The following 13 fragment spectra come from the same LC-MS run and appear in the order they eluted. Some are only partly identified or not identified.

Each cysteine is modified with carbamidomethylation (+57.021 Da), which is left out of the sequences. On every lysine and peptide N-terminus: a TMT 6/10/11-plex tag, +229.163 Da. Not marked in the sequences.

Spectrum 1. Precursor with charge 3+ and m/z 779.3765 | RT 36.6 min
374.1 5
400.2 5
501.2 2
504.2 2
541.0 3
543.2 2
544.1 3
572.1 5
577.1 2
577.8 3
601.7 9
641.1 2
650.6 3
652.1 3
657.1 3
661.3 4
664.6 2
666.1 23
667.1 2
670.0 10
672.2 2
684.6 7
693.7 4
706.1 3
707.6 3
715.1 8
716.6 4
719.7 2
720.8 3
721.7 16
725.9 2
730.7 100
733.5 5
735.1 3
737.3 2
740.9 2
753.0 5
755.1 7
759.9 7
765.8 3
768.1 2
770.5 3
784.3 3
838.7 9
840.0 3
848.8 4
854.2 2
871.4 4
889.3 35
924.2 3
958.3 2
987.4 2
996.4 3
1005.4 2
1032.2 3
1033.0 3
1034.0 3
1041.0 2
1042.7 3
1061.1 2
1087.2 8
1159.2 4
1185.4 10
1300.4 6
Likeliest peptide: unidentified

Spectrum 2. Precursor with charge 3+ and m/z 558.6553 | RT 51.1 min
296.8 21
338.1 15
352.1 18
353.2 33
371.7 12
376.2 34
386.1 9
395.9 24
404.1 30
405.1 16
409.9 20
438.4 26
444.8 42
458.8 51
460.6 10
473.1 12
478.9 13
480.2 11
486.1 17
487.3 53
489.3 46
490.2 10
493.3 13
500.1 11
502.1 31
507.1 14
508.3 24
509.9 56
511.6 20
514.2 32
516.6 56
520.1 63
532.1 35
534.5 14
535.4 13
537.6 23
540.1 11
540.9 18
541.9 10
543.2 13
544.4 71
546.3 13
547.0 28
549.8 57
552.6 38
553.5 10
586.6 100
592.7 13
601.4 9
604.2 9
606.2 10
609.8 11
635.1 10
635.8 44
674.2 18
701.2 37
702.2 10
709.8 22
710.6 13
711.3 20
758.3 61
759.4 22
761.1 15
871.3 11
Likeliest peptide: RHS[+79.9663]LIGPDIK
How sure: high, 95%
Close rivals: none
Molecular formula: C66[13C]8H127N18[15N]2O21P
Calculated mass: 1672.9431 Da
Intensity explained: 34%
Bond coverage: 6 of 9
Stretches of unproven order: H2-I5
Fragment matches:
mz,ion
544.4,b8-H3PO4++
758.3,y5+
487.3,b6++
458.8,b5++
489.3,y2+
552.6,prec-H2O+++
701.2,y4+
376.2,y1+
353.2,b4-H3PO4++
438.4,b6-H3PO4++
759.4,y5+ M+1
296.8,b3-H3PO4++
409.9,b5-H3PO4++
702.2,y4+ M+1
490.2,y2+ M+1
604.2,y3+
386.1,b1+

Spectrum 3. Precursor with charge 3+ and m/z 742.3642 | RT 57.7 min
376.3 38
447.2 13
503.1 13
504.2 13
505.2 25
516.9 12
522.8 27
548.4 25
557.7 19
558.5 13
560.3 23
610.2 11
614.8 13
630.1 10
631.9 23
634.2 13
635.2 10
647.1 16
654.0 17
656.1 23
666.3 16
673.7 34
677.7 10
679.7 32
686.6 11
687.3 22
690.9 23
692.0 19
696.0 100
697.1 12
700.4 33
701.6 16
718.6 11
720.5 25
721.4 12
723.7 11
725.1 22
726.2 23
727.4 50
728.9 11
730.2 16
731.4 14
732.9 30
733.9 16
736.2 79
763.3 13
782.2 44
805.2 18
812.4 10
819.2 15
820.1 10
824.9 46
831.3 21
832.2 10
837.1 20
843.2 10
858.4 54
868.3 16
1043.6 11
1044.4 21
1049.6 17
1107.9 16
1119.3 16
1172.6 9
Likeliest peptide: M[+15.9949]EGECRVLSIQS[+79.9663]HVVR
How sure: very low, 30%
Close rivals: something unlisted (moderate, 70%)
Fragment matches:
mz,ion
858.4,b12++
560.3,y9++ or y10-H3PO4++
687.3,y11++
805.2,y6+
718.6,y12-H3PO4++

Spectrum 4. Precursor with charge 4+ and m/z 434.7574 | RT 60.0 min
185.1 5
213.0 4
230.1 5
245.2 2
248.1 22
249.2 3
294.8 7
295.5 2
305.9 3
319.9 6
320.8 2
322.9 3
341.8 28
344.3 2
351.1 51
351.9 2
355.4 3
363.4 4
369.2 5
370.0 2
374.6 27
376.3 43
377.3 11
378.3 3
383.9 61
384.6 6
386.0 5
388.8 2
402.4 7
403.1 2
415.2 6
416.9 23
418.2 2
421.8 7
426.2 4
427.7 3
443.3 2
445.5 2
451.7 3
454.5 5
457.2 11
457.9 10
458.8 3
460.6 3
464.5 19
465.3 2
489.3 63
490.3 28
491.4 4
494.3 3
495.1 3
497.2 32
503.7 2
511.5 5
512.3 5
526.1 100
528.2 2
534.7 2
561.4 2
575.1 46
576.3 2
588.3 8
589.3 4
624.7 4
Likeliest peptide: EVMEYPGLVLK
How sure: low, 45%
Close rivals: something unlisted (low, 55%)
Fragment matches:
mz,ion
489.3,y2+
575.1,b8++
376.3,y1+
490.3,y2+ M+1
377.3,y1+ M+1
588.3,y3+

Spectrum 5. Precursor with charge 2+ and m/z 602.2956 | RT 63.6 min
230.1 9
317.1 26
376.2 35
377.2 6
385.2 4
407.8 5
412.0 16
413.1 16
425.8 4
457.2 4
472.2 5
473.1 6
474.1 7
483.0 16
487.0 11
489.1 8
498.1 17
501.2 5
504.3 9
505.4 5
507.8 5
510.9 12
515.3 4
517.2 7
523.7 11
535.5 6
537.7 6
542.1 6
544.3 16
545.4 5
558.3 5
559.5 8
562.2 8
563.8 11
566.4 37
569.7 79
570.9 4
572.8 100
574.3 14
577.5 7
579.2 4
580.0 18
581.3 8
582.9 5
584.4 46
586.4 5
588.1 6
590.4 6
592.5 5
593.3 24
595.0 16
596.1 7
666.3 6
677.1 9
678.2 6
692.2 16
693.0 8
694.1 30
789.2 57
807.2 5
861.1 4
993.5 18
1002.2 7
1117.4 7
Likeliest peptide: none found

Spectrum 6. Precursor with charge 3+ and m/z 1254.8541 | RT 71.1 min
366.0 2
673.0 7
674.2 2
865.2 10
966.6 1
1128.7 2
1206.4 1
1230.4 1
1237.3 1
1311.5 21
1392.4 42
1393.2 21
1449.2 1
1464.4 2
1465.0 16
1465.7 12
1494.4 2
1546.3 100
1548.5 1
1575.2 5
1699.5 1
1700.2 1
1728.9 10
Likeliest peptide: no reliable match

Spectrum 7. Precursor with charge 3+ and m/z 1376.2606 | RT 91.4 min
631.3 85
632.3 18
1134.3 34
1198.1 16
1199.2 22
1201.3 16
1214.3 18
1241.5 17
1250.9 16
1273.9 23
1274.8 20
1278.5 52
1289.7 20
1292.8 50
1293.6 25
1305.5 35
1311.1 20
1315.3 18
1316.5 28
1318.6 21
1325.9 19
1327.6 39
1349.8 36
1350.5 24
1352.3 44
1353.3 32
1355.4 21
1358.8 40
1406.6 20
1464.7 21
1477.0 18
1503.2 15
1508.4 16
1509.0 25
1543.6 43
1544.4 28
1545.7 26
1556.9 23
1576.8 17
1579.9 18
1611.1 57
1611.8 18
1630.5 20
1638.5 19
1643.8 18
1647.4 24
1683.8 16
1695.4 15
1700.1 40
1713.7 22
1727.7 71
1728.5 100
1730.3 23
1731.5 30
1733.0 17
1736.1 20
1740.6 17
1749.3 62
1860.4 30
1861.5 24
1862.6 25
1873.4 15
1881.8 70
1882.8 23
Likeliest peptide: unknown

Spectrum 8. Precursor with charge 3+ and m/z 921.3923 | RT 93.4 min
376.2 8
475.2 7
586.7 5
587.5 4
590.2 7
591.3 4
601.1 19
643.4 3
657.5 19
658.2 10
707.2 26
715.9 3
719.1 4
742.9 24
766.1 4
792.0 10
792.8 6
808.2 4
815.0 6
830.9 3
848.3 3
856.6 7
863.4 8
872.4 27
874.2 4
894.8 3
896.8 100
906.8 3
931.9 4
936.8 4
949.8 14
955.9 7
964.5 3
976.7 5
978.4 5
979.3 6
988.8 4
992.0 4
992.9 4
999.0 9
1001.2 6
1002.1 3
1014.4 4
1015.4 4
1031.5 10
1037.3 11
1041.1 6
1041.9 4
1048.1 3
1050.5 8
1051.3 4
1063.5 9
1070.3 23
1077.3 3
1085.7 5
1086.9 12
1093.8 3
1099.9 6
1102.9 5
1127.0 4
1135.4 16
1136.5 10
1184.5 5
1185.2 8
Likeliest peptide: none found

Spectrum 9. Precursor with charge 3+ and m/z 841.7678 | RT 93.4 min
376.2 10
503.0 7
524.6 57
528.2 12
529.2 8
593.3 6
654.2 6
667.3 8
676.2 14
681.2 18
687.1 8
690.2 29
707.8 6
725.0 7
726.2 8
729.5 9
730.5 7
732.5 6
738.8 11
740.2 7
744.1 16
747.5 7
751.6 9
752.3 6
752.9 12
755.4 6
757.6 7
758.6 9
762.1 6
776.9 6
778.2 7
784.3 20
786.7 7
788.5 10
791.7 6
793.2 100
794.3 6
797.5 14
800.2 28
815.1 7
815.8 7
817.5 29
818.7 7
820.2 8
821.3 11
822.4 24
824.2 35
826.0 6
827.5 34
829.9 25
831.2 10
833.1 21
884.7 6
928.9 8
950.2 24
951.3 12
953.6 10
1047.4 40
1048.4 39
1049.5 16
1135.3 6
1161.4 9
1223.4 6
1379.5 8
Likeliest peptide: NVESVS[+79.9663]PESTHPPVLLPGQAR
How sure: low, 50%
Close rivals: SLYSSSPGGAY[+79.9663]VTRSSAVRLR (very low, 5%); something unlisted (low, 45%)
Fragment matches, taking the likeliest candidate:
mz,ion
524.6,y10++
1047.4,y10+
827.5,b6-H3PO4+ or b13-NH3++
690.2,b11-H3PO4++
800.2,y15++
950.2,y9+
951.3,y9+ M+1
528.2,y5+
738.8,b11++
751.6,y14++
687.1,y13++
786.7,b13-H3PO4++
778.2,b12-H2O++
740.2,b5-H2O+

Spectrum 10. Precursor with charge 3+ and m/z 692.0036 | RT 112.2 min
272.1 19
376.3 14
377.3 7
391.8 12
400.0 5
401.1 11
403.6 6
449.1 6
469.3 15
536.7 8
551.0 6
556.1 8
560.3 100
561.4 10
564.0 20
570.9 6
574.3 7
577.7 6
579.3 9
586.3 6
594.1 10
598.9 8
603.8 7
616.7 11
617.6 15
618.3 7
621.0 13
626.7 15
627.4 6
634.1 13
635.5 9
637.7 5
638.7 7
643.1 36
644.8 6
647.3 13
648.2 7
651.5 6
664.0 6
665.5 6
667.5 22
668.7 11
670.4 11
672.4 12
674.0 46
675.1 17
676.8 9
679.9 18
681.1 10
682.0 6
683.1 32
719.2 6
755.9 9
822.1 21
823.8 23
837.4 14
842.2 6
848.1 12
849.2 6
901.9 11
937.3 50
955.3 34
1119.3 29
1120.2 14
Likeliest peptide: TVS[+79.9663]ASSLPSLEEYEPR
How sure: very low, 35%
Close rivals: TVSAS[+79.9663]SLPSLEEYEPR (very low, 25%); TVSASS[+79.9663]LPSLEEYEPR (very low, 15%); T[+79.9663]VSASSLPSLEEYEPR (very low, 10%); something unlisted (very low, 15%)
Fragment matches, taking the likeliest candidate:
mz,ion
560.3,y9++
937.3,b7-H2O+
955.3,b7+
1119.3,y9+
822.1,y6+
564.0,y4+
272.1,y2+
626.7,b10++
617.6,b10-H2O++
1120.2,y9+ M+1
837.4,b13++
616.7,y10++
901.9,b14++
401.1,y3+
755.9,b12++
842.2,b6+
577.7,b10-H3PO4++

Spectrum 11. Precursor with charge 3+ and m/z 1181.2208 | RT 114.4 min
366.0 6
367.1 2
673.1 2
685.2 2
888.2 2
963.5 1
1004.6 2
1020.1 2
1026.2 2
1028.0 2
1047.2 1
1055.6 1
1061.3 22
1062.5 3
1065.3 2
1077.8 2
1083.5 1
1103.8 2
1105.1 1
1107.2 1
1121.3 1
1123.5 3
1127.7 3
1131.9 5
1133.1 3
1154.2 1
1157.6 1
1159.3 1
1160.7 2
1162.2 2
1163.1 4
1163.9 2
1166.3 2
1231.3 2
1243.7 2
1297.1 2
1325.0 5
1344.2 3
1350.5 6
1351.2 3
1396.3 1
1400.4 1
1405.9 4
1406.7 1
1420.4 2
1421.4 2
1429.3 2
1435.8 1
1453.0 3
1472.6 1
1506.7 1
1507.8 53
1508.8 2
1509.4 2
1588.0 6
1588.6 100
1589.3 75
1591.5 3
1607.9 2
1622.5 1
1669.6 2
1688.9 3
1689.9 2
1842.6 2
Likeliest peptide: unassigned

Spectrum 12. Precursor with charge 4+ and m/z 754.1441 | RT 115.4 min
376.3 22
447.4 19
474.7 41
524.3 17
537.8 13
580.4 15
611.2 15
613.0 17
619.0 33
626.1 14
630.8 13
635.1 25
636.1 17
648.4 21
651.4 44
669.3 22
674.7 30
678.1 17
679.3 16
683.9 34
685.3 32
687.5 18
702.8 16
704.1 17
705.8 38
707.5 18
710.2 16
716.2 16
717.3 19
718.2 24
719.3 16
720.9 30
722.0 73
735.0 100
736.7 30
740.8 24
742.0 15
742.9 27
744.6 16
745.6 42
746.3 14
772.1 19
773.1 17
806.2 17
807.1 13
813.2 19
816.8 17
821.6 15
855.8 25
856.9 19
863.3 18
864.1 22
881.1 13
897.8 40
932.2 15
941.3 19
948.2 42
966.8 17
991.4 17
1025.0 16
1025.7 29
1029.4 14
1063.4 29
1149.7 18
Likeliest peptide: KFGSLT[+79.9663]LPEESHSAQGASVVFQR
How sure: very low, 25%
Close rivals: KFGS[+79.9663]LTLPEESHSAQGASVVFQR (very low, 15%); KFGSLTLPEES[+79.9663]HSAQGASVVFQR (very low, 10%); KFGSLTLPEESHS[+79.9663]AQGASVVFQR (very low, 5%); something unlisted (low, 45%)
Fragment matches, taking the likeliest candidate:
mz,ion
651.4,b13+++
619.0,b13-H3PO4+++
685.3,b15-H3PO4+++
736.7,b16+++
648.4,y5+
772.1,b10-H3PO4++
707.5,b9-H3PO4++
1149.7,y11+
687.5,y13++
537.8,b6-H3PO4++

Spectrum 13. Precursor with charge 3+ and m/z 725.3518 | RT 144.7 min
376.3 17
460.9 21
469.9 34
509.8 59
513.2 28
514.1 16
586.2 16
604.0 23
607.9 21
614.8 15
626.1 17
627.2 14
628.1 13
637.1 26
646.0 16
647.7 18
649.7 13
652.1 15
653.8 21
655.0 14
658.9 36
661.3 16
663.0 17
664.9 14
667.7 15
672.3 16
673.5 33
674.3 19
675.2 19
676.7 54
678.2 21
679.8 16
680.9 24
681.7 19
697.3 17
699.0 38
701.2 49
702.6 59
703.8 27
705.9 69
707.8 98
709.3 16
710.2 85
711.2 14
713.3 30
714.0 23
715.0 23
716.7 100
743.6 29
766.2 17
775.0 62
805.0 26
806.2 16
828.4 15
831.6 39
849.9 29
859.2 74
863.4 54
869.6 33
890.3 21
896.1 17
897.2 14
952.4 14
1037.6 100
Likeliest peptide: no confident match

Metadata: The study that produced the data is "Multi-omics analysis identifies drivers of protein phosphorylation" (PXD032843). Organism: Mus musculus. Sample conditions: strain: Collaborative Cross strains (mixed in multiplex); material: liver; treatment: fasted 6 hours; extract: Fe-NTA phosphopeptide enrichment; multiplexed samples: male and female mice of 58 Collaborative Cross strains plus pooled reference. Cleaved with trypsin. Fragmentation technique: CID. MS2 resolution: low (0.5 m/z tolerance).